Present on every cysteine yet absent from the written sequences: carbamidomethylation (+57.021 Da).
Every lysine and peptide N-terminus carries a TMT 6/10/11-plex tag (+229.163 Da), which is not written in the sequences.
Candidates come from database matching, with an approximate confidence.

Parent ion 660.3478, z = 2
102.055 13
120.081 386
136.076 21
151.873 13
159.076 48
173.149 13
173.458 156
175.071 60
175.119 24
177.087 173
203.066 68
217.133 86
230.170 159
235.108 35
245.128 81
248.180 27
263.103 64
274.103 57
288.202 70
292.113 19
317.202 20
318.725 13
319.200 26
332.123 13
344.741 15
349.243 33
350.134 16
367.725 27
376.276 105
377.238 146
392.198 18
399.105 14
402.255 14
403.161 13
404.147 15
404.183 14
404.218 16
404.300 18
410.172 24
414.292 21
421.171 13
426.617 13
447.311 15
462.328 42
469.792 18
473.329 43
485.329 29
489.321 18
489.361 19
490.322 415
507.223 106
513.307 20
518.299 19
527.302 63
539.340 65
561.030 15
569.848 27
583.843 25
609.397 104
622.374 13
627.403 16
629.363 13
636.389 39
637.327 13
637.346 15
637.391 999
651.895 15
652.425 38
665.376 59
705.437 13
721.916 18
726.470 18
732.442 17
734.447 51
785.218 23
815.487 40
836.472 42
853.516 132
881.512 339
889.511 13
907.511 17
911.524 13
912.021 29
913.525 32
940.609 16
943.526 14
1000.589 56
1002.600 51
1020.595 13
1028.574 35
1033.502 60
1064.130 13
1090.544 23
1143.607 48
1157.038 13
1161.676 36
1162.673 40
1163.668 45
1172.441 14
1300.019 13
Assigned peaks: 177.087 = y2 +SA, 292.113 = y3 +D, 377.238 = b1 +F, 490.322 = b2 +L, 637.391 = b3 +F, 734.447 = b4 +P, 881.512 = b5 +F, 1028.574 = b6 +F, 1143.607 = b7 +D, 159.076 = y2-H2O, 274.103 = y3-H2O, 421.171 = y4-H2O, 349.243 = a1, 462.328 = a2, 609.397 = a3, 853.516 = a5, 1000.589 = a6, 175.071 = int(DS-CO), 203.066 = int(DS), 217.133 = int(FP-CO), 235.108 = int(FD-CO), 245.128 = int(FP), 263.103 = int(FD), 332.123 = int(FDS-H2O), 350.134 = int(FDS), 392.198 = int(FPF), 410.172 = int(FFD), 507.223 = int(PFFD), 120.081 = imm(F), 230.170 = whole tag
Candidates, best first: {"FLFPFFDSA": 0.99}
Elemental formula: C65[13C]4H91N10[15N]O15 | Calculated monoisotopic mass: 1318.6801 Da | Error: +0.7 ppm | Protein: Aspartate aminotransferase, cytoplasmic (GOT1, P17174) | Species: Homo sapiens | Observed mass: 1318.681 Da | Cleavage: one end was not made by the enzyme | Order not fixed by the main ion series: S8-A9

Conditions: The sample was taken from Homo sapiens. Sample details: material: sperm from semen; clinical group: normal. The peptides come from proteins digested with trypsin. Run on Orbitrap Fusion, fragmented with HCD.